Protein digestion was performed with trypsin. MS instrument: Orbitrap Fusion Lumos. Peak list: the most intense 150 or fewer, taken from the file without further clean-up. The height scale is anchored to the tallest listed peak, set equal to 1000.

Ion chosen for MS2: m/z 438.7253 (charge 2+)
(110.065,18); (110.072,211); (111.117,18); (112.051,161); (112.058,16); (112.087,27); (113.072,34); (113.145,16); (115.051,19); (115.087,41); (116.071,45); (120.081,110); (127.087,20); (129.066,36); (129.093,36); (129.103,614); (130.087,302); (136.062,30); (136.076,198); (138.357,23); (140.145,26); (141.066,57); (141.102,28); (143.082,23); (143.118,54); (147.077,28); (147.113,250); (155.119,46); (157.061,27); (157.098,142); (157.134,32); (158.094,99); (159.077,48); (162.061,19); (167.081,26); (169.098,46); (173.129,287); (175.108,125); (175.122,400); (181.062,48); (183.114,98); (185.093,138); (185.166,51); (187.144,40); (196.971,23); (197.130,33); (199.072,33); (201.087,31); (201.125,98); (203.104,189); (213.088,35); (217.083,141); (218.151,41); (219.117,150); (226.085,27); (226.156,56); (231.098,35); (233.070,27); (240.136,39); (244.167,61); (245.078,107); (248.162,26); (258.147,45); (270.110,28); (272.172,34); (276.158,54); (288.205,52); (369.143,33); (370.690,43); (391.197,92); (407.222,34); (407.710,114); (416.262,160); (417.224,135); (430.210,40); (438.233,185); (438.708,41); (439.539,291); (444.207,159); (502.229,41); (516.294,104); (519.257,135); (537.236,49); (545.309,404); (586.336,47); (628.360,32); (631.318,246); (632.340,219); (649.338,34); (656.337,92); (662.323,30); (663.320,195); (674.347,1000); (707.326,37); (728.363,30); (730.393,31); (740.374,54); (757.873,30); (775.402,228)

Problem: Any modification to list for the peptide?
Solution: The answer is no.

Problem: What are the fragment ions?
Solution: y1 175.12 | y2 288.21 | y3 416.26 | y4 545.31 | y5 674.35 | y6 775.40 | b2 203.10 | y1-NH3 158.09 | y5-H2O 656.34 | b2-H2O 185.09 | a2 175.11 | p-NH3++ 430.21 | Imm-R-NH3 112.09

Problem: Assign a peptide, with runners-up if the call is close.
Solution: TTEEQLR (almost certain, 99%)